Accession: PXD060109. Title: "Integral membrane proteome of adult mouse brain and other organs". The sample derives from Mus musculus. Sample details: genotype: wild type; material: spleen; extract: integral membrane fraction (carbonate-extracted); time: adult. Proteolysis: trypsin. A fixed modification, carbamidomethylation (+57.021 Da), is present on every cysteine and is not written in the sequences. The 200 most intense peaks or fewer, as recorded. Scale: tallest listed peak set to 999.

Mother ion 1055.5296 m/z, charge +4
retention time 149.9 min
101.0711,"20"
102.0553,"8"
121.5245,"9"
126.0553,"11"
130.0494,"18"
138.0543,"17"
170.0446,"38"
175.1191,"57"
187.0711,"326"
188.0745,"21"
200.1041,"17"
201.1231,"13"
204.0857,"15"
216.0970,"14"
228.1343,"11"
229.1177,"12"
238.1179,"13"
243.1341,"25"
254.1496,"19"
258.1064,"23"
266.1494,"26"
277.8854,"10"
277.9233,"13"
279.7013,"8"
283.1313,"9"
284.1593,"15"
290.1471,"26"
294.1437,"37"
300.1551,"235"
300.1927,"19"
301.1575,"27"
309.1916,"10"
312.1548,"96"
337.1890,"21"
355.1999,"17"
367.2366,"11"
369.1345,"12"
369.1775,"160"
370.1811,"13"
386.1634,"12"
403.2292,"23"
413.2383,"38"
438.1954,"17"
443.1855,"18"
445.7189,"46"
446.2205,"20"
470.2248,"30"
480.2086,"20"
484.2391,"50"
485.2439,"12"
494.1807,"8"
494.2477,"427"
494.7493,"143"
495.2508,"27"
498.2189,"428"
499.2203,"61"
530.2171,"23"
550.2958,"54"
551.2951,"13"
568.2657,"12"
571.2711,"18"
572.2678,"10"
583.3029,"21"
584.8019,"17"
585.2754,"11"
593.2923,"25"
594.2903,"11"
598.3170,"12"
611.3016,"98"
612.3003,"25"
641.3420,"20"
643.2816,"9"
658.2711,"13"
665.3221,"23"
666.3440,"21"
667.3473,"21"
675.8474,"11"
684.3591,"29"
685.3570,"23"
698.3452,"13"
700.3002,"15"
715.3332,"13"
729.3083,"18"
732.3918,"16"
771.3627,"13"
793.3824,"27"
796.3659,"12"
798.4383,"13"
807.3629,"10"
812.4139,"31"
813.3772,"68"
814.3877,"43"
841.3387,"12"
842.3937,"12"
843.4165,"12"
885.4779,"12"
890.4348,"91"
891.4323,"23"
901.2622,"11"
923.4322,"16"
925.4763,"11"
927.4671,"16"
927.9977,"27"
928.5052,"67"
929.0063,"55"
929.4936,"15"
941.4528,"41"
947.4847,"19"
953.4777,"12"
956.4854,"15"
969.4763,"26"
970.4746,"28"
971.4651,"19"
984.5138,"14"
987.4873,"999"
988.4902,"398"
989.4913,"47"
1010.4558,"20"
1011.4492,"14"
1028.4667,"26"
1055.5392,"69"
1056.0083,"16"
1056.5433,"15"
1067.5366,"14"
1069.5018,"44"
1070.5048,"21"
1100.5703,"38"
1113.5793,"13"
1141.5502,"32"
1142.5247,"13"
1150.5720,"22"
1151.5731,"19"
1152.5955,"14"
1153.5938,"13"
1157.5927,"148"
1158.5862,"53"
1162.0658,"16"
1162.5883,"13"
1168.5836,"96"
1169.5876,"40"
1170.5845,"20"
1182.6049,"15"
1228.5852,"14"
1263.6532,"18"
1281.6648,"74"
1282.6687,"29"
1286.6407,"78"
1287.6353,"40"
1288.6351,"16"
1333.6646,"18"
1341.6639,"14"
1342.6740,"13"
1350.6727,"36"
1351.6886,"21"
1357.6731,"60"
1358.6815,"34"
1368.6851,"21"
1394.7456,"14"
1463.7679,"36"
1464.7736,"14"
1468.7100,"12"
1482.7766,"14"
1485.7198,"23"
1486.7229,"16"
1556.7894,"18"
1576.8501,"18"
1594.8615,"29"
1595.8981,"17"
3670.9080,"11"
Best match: [Gln->pyro-Glu]-QSLGELPGTVESLQEQVLSLLSQDQAQAEGLPPQDFLDR
Assignment confidence: 90%
Lower-ranked matches: none found
Formula: C183H292N48O66; Calculated mass: 4218.0968 Da; Precursor mass error: -1.8 ppm; Share of listed intensity explained: 70%; Bonds covered: 17 of 38; Protein: Cytoskeleton-associated protein 4 (Ckap4, Q8BMK4); Organism: Mus musculus; Neutral mass: 4218.089 Da; Order not fixed by the main ion series: Q1-L3, P7-A26
Identified fragments:
ion	m/z
immonium Q	101.0711
immonium E	102.0553
y1	175.1191
internal GE	187.0711
internal GE isotope	188.0745
internal QA	200.1041
internal SL	201.1231
internal SQ	216.0970
internal QV	228.1343
internal VE	229.1177
internal EL	243.1341
internal QE	258.1064
a3	284.1593
y2	290.1471
b3-H2O	294.1437
internal LGE	300.1551
internal VLS	300.1927
internal LGE isotope	301.1575
b3	312.1548
internal PGTV	355.1999
b4	369.1775
b4 isotope	370.1811
internal QEQ	386.1634
y3	403.2292
internal LGEL	413.2383
internal PPQD	438.1954
internal QDQA	443.1855
y7(2+)	445.7189
y7(2+) isotope	446.2205
a5	470.2248
b5-H2O	480.2086
internal PGTVE	484.2391
internal PGTVE isotope	485.2439
y8(2+)	494.2477
y8(2+) isotope	494.7493
y8(2+) 2nd isotope	495.2508
b5	498.2189
b5 isotope	499.2203
y4	550.2958
y4 isotope	551.2951
internal PGTVES	571.2711
b6-H2O	593.2923
b6-H2O isotope	594.2903
b6	611.3016
b6 isotope	612.3003
y5	665.3221
internal PPQDFL	698.3452
y6	793.3824
y7	890.4348
y7 isotope	891.4323
b10-H2O	947.4847
y8-H2O	969.4763
y8-H2O isotope	970.4746
y8	987.4873
y8 isotope	988.4902
y8 2nd isotope	989.4913
y9	1100.5703
y10	1157.5927
y10 isotope	1158.5862
y11	1286.6407
y11 isotope	1287.6353
y11 2nd isotope	1288.6351
y12	1357.6731
y12 isotope	1358.6815
y13-NH3	1468.7100
y13	1485.7198
y13 isotope	1486.7229